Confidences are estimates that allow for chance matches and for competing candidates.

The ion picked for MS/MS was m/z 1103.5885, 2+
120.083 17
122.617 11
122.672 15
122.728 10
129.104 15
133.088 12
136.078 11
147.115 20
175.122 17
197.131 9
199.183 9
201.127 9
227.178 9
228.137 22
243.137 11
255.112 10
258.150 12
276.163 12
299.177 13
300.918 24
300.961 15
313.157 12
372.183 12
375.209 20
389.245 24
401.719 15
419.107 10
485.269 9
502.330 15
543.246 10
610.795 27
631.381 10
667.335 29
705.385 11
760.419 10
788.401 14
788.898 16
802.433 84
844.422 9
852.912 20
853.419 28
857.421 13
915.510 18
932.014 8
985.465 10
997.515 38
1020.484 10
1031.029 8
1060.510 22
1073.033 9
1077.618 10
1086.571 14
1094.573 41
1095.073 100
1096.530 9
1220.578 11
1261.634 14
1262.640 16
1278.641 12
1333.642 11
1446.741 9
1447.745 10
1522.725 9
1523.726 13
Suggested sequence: QSERNEIYAELIEELLEK
Assignment confidence: 0.90
Theoretical neutral mass: 2205.1165 Da | Cleavages seen: 10 of 17 | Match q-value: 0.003 | Species: Brochothrix thermosphacta | Precursor neutral mass: 2205.162 Da | Order not fixed by the main ion series: Q1-I7, A9-E10
Fragment assignments:
- 1095.073: prec-NH3++
- 1094.573: prec-H2O++
- 667.335: b11++
- 853.419: b14++ isotope
- 610.795: b10++
- 389.245: y3
- 852.912: b14++
- 147.115: y1
- 788.898: b13++ isotope
- 129.104: y1-H2O
- 502.330: y4
- 788.401: b13++
- 857.421: b7
- 372.183: internal IEE
- 276.163: y2
- 258.150: y2-H2O
- 1220.578: b10
- 136.078: Y immonium
- 1333.642: b11
- 760.419: y6
- 1020.484: b8
- 1447.745: b12 isotope
- 631.381: y5
- 485.269: internal ELIE
- 844.422: b14-NH3++
- 1446.741: b12
- 1031.029: y17-NH3++

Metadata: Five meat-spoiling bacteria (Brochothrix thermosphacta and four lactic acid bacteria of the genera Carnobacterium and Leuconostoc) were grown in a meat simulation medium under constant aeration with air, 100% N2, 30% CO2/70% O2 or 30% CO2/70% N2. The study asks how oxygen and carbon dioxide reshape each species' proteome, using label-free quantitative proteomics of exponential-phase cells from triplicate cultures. Conditions of this sample: material: bacterial cells; medium: meat simulation medium; time: exponential growth phase. The proteins had been digested by trypsin. The instrument in this experiment was Q Exactive HF-X; ions were fragmented by HCD.